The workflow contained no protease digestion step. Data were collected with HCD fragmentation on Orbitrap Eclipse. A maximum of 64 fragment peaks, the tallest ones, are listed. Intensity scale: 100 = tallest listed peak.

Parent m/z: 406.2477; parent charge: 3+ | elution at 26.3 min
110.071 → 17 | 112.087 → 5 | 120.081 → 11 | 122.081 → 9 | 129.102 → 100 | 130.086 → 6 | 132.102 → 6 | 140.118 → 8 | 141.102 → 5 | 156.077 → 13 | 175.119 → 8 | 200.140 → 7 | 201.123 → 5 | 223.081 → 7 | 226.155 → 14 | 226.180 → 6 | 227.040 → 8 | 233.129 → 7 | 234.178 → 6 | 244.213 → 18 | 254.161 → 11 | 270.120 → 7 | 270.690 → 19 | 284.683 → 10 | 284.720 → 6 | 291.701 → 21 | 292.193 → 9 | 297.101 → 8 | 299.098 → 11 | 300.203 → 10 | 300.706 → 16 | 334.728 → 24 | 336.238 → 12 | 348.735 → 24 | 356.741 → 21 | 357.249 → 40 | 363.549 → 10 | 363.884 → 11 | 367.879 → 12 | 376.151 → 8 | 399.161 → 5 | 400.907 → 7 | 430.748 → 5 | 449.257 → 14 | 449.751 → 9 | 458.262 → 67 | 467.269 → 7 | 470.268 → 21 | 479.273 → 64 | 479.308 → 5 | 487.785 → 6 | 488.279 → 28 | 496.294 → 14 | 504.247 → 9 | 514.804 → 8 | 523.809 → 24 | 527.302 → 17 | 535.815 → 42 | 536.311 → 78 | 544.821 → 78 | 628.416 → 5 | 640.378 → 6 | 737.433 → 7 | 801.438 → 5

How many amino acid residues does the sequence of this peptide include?
It has 9 residues.

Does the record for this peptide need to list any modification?
No, there is none to report.

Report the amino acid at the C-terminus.
Leucine or isoleucine [L/I].

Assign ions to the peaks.
132.102,y1 +L
300.706,y4(2+) +RRR
357.249,y5(2+) +L
496.294,y7(2+) +YD
544.821,y8(2+) +P
363.549,y8(3+)
226.155,b2 +KP
504.247,b4 +YD
292.193,y4-NH3(2+)
348.735,y5-NH3(2+)
487.785,y7-NH3(2+)
535.815,y8-H2O(2+)
536.311,y8-NH3(2+)
376.151,internal PYD
801.438,internal PYDLRR
112.087,R-NH3 immonium
363.884,y8(3+) M+1

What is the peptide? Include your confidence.
KPYDLRRRL
How sure: firm